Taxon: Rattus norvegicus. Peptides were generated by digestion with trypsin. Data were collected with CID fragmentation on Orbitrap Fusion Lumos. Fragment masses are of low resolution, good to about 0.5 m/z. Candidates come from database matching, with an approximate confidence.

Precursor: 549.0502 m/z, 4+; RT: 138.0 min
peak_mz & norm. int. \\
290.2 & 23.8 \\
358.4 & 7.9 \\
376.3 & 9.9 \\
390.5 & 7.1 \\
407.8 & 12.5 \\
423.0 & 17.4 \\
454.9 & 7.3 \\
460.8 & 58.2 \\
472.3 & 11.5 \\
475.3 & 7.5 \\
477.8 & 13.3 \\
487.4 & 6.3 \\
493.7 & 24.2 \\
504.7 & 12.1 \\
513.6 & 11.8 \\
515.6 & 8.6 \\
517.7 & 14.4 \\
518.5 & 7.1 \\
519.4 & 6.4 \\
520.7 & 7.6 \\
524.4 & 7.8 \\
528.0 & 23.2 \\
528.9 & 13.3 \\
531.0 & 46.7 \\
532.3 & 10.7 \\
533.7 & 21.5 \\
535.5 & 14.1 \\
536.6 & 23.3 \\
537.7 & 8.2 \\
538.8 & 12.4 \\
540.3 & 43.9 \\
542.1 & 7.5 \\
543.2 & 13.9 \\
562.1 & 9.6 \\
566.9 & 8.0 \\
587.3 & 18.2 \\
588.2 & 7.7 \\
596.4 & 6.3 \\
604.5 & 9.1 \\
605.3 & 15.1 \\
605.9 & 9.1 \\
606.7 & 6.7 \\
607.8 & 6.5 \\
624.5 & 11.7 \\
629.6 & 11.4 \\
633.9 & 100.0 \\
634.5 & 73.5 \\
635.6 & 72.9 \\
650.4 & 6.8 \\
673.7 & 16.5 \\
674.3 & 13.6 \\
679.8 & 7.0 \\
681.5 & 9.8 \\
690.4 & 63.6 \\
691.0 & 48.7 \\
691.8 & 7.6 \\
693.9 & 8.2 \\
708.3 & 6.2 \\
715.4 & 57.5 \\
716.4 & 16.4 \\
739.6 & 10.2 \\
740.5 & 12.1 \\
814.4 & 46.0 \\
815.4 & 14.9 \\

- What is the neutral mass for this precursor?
  It is 2192.172 Da, since (m/z − 1.00728) × 4 gives that value.

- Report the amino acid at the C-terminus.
  Arginine [R].

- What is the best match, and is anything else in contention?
  - [+229.1629]-EIDQVIGSHRLPTLDDR [confident, 99%]

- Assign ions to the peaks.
  633.9 y11++; 690.4 y12++; 460.8 y12+++; 715.4 b4; 814.4 b5; 290.2 y2; 536.6 b8++ or y14+++; 587.3 b3; 716.4 y6; 605.3 y10++ or b9++; 815.4 b5 isotope; 472.3 b2; 739.6 b11++; 562.1 y9++; 588.2 b3 isotope

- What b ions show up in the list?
  b2, b3, b4, b5 and b11.